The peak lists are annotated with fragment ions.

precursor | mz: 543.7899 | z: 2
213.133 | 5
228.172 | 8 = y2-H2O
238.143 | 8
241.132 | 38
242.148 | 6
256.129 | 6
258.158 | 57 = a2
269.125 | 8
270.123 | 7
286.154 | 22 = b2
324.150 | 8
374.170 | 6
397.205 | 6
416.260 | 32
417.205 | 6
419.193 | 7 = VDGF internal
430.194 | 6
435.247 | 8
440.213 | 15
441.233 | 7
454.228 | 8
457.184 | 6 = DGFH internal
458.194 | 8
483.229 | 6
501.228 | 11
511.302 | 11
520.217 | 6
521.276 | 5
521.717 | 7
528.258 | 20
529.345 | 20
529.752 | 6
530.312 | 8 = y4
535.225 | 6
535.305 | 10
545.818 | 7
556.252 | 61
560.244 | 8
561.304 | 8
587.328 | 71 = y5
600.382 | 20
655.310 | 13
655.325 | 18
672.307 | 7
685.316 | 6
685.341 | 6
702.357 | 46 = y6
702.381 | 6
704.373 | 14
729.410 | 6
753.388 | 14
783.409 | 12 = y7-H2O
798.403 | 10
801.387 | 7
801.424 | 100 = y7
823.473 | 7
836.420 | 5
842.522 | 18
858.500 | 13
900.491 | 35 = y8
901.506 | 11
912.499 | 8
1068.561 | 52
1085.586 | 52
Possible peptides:
* WVVDGFHVK [0.99]
Modified residues: none | Elemental formula: C53H75N13O12 | Precursor mass error: -0.5 ppm | Intensity explained: 36% | Protein match: tRNA modification GTPase MnmE (mnmE, B8GW34) | Termini: one end was not made by the enzyme

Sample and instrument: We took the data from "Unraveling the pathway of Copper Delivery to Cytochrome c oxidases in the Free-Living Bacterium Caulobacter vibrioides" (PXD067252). Source species: Caulobacter vibrioides NA1000. Experimental condition: strain: NA1000; material: whole cells. The proteins had been digested by trypsin. Measurements were performed with timsTOF Pro as the instrument.